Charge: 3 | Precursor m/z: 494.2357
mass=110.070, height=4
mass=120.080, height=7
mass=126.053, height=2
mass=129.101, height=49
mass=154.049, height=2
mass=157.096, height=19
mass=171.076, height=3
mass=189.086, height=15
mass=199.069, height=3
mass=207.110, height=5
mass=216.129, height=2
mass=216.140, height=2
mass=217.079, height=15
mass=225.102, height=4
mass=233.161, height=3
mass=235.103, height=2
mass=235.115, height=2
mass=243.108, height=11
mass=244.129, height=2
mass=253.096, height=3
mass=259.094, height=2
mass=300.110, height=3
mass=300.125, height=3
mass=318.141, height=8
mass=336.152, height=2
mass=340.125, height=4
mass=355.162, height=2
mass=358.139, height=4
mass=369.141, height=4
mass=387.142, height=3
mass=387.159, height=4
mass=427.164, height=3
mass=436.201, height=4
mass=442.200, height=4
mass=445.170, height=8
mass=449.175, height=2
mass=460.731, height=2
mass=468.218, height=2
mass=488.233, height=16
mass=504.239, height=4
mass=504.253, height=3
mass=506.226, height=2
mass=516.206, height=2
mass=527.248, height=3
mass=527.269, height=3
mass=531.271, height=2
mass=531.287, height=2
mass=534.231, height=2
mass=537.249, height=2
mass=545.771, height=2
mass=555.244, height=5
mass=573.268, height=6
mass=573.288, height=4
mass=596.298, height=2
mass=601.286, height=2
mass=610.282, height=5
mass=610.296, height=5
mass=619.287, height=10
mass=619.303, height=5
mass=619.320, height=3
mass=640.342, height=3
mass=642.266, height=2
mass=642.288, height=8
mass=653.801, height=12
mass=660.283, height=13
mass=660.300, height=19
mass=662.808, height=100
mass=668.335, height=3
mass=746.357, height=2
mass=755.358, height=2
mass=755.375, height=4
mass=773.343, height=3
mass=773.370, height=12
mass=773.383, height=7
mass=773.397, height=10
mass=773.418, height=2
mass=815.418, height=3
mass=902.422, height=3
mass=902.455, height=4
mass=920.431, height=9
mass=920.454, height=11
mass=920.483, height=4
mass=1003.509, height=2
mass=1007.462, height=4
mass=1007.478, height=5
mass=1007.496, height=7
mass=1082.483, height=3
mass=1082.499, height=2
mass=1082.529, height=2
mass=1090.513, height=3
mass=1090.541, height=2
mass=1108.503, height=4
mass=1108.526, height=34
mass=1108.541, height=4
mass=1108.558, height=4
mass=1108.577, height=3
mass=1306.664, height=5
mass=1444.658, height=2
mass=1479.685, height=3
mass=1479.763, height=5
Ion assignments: 110.070 = H immonium | 120.080 = F immonium | 129.101 = a2 | 157.096 = b2 | 171.076 = int TS-18 | 189.086 = int TS | 199.069 = int SE-18 | 216.129 = a3 | 217.079 = int SE | 225.102 = y2-18 | 243.108 = y2 | 244.129 = b3 | 253.096 = int DH | 318.141 = int TSF-18 | 336.152 = int TSF | 340.125 = y3-18 | 355.162 = b4-18 | 358.139 = y3 | 427.164 = y4-18 | 445.170 = y4 | 460.731 = y8^2 | 468.218 = int KSDH | 488.233 = p-18^3 | 504.239 = y9^2 | 545.771 = y10-18^2 | 555.244 = y5-18 | 573.268 = y5 | 610.282 = y11-18^2 | 619.287 = y11^2 | 642.288 = y6-18 | 653.801 = y12-18^2 | 660.300 = y6 | 662.808 = y12^2 | 755.375 = y7-18 | 773.383 = y7 | 902.422 = y8-18 | 920.454 = y8 | 1007.478 = y9 | 1090.513 = y10-18 | 1108.526 = y10
Best hit: GVSETSFLSKSDHS (confident)
Modifications: none; Cleavages seen: 11 of 13; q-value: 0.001; Observed mass: 1479.685 Da

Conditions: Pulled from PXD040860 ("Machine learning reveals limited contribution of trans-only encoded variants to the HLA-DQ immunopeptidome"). The origin of the sample is Homo sapiens. Sample conditions: run type: fraction series; strain: IHW09060; material: HLA-homozygous B lymphoblastoid cells; medium: RPMI with 15% fetal bovine serum and sodium pyruvate; extract: HLA-DQ-bound peptides (SPVL3 antibody affinity eluate); fraction: RP-HPLC fraction 18. No enzymatic digestion preceded the measurement of these peptides. Instrument used: TripleTOF 5600.